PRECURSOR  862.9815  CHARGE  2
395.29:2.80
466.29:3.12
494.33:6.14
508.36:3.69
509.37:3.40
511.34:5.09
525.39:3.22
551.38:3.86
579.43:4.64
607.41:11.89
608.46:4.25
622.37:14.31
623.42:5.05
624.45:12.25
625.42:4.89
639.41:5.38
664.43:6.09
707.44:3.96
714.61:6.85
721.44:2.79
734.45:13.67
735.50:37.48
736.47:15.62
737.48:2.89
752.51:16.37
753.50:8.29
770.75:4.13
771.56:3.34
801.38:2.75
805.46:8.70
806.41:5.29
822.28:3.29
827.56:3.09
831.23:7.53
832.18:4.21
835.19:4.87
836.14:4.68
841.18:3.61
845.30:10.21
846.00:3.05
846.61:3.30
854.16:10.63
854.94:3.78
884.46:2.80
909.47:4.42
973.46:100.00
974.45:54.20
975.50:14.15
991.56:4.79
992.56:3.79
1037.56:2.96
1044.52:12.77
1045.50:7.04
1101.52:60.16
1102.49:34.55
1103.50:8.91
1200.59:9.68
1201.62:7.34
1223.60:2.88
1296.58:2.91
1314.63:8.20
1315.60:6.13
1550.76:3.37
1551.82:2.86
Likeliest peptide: LAILNVGAPAAGM[Oxidation]NAAVR 0.99
Modified residues: oxidation on M13
Formula: C74H129N23O22S
Error: +4.7 ppm
Termini: one end was not made by the enzyme
Order not fixed by the main ion series: L1-L4, P9-A10, G12-V17
Peak labels: 508.36 = b5-NH3, 525.39 = b5, 551.38 = y12++, 607.41 = b6-NH3, 608.46 = b6-NH3 isotope, 624.45 = b6, 625.42 = b6 isotope, 664.43 = b7-NH3, 734.45 = b8-H2O or y7, 735.50 = b8-NH3, 736.47 = b8-NH3 isotope, 752.51 = b8, 753.50 = b8 isotope, 805.46 = y8, 854.16 = precursor-H2O++, 973.46 = y10, 974.45 = y10 isotope, 991.56 = b11, 992.56 = b11 isotope, 1044.52 = y11, 1045.50 = y11 isotope, 1101.52 = y12, 1102.49 = y12 isotope, 1200.59 = y13, 1201.62 = y13 isotope, 1314.63 = y14, 1315.60 = y14 isotope, 1550.76 = b17, 1551.82 = b17 isotope

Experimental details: Sample details: run type: standard; material: synthetic tryptic peptide pool. Instrument and fragmentation method: Orbitrap Fusion ETD, CID. MS2 resolution: low (0.5 m/z tolerance). Sample: chemically synthesised peptides.